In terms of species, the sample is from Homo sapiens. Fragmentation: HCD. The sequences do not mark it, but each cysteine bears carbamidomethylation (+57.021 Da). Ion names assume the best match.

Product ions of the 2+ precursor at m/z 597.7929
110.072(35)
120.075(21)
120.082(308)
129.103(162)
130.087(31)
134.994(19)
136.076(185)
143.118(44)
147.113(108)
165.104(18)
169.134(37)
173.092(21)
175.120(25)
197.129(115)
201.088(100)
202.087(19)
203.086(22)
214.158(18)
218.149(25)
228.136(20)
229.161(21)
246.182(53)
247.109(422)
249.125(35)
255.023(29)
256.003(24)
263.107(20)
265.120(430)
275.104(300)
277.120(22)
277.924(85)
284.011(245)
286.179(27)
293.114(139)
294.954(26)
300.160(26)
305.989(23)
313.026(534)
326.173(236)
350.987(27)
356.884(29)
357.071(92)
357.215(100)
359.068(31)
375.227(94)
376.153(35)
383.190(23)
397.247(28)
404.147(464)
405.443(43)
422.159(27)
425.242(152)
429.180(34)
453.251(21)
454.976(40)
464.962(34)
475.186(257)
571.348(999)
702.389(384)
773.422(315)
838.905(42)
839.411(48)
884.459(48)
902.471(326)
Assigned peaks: {"147.113": "y1 +K", "246.182": "y2 +V", "375.227": "y3 +E", "571.348": "y5 +PV", "286.179": "y5^2", "702.389": "y6 +M", "773.422": "y7 +A", "902.471": "y8 +E", "293.114": "b2 +EY", "422.159": "b3 +E", "129.103": "y1-H2O", "130.087": "y1-NH3", "357.215": "y3-H2O", "884.459": "y8-H2O", "275.104": "b2-H2O", "404.147": "b3-H2O", "475.186": "b4-H2O", "265.120": "a2", "169.134": "internal PV-CO", "173.092": "internal EA-CO", "197.129": "internal PV", "201.088": "internal EA", "203.086": "internal AM", "326.173": "internal PVE", "425.242": "internal PVEV", "429.180": "internal EAMP", "136.076": "immonium Y"}
Proposed peptide: EYEAMPVEVK [high]
Modifications: none | Molecular formula: C53H83N11O18S | Intensity explained: 67% | Cleavages seen: 7 of 9 | Protein: Acylglycerol kinase, mitochondrial (AGK, Q53H12) | Residues: 389-398 | Protein's organism: Homo sapiens | Observed mass: 1193.571 Da | Residues whose order the peaks leave open: E1-Y2, P6-V7